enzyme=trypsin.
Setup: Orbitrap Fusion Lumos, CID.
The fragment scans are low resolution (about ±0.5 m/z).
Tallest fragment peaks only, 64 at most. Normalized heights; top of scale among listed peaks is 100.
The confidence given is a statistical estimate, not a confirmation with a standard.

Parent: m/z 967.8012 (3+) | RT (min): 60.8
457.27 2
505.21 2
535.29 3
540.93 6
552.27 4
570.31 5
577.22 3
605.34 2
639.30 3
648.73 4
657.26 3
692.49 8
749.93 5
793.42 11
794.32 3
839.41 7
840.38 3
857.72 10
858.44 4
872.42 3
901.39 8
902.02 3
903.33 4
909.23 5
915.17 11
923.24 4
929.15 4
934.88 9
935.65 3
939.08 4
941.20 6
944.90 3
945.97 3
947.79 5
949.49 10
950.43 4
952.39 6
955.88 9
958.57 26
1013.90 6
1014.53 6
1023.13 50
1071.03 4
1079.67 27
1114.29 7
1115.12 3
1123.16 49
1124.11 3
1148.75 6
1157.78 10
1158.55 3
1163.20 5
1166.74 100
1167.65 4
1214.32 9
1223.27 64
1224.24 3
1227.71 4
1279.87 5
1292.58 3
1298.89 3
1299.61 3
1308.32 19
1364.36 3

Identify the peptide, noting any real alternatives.
ASQGLLSSIENSESDSSEAK(+304.21)EEGSR (99%)

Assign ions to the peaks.
577.22 y5; 793.42 y12^2; 901.39 y14^2; 1023.13 y16^2; 1079.67 y17^2; 1123.16 y18^2; 1166.74 y19^2; 1223.27 y20^2; 1308.32 y22^2; 915.17 y23^3; 457.27 b5; 570.31 b6; 657.26 b7; 1163.20 b20^2; 1227.71 b21^2; 949.49 y15-H2O^2; 1157.78 y19-H2O^2; 1214.32 y20-H2O^2; 552.27 b6-H2O; 857.72 y13^2 or b9; 958.57 y15^2 or a10

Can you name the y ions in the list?
y5, y12, y14, y16, y17, y18, y19, y20, y22 and y23.